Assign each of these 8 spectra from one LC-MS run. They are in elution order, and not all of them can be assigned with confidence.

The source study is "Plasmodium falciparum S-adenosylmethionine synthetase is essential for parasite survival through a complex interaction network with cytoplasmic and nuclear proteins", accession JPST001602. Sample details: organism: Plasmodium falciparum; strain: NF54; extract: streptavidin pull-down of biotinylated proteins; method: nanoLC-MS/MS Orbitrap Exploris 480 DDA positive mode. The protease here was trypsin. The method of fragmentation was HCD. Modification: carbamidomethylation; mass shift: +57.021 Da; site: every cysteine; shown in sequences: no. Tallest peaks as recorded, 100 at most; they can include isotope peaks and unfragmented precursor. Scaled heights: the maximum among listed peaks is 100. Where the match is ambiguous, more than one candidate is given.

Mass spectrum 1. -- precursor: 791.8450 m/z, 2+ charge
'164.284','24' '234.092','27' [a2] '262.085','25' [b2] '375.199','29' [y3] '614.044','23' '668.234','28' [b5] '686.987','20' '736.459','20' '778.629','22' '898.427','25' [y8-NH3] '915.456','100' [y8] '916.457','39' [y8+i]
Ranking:
* CTENYPDTNINNK (prob. 90%)
Modifications: only the fixed ones; Chemical formula: C64H99N19O26S; Calculated mass: 1581.6729 Da

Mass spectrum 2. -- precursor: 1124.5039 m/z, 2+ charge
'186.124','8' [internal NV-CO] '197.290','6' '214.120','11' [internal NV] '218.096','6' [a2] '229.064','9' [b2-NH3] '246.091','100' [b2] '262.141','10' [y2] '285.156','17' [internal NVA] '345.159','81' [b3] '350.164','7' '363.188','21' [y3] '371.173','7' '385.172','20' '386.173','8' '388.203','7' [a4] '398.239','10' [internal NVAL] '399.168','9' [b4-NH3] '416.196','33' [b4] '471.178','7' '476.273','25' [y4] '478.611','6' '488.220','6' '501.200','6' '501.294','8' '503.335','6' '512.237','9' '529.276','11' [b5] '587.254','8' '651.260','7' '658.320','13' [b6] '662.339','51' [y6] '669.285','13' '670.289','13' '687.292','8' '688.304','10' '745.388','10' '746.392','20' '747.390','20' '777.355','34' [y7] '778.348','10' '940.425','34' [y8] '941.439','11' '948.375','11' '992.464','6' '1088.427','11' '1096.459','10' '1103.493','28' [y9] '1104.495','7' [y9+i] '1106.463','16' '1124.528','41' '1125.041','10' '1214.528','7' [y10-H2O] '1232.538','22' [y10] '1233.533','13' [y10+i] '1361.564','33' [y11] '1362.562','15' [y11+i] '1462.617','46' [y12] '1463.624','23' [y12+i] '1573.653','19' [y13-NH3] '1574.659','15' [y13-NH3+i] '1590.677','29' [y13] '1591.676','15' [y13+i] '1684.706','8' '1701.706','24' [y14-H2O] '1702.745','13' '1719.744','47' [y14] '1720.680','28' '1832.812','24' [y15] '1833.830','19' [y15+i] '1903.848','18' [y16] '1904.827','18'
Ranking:
* MNVALEQTEEYYDGELTDK (prob. 99%)
Modifications: none; Chemical formula: C96H146N22O38S; Calculated mass: 2246.9889 Da

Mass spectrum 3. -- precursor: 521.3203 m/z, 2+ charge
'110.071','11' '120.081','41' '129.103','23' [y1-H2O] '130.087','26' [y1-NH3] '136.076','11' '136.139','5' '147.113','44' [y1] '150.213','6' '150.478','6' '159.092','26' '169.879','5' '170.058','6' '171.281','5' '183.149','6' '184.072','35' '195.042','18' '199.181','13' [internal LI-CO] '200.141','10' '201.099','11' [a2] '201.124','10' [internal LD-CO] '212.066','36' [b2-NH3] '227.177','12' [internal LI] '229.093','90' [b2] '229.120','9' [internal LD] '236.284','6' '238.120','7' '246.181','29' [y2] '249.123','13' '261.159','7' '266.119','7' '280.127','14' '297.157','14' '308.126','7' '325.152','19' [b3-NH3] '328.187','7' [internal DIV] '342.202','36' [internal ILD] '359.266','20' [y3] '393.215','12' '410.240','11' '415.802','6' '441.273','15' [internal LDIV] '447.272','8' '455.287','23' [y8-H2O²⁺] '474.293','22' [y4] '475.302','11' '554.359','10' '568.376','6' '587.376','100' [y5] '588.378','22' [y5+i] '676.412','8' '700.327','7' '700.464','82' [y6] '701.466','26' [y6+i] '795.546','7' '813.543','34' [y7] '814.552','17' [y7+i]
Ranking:
* NNLILDIVK (prob. 99%)
Modifications: none; Chemical formula: C47H84N12O14; Calculated mass: 1040.6230 Da

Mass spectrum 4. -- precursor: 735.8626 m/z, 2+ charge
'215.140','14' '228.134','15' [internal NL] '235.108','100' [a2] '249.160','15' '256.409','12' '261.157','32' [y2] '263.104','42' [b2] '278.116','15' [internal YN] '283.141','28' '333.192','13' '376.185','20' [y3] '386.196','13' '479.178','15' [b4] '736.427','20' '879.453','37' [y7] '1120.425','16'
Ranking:
* DFTDIYNLIDNK (prob. 90%)
Modifications: none; Chemical formula: C66H99N15O23; Calculated mass: 1469.7038 Da

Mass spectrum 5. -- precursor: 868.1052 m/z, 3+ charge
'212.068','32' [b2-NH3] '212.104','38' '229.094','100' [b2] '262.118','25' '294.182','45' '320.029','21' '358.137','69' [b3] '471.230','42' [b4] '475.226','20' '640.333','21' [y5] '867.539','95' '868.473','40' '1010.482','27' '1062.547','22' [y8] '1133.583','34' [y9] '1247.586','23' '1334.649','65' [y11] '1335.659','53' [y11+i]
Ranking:
* NNEIIDIQNTLSNAQFFENLHK (prob. 90%)
Modifications: none; Chemical formula: C114H176N32O38; Calculated mass: 2601.2823 Da

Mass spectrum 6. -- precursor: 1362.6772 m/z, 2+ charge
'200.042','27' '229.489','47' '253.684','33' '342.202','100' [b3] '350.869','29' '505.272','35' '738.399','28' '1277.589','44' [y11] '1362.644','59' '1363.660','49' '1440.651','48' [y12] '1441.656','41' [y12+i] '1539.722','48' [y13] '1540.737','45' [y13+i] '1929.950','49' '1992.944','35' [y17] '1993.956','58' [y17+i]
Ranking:
* LIDIYNPENIVYGGWDINNM[Oxidation]NLK (prob. 55%)
* anything else (prob. 45%)

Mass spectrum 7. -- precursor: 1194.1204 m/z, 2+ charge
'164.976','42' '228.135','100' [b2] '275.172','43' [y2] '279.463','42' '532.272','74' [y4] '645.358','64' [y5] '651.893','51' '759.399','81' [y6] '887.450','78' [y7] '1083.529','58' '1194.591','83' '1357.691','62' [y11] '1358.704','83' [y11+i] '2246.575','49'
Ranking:
* INIGGNFSNIDELIQNIQEQK (prob. 90%)
Modifications: none; Chemical formula: C103H167N29O36; Calculated mass: 2386.2129 Da

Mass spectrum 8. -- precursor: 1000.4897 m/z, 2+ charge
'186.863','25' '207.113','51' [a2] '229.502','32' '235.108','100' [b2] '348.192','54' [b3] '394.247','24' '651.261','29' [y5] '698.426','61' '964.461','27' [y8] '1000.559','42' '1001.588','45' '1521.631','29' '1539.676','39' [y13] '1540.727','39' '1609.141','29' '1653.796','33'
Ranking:
* AYILTDDIMLSLMEDEK (prob. 90%)
Modifications: none; Chemical formula: C87H142N18O31S2; Calculated mass: 1998.9530 Da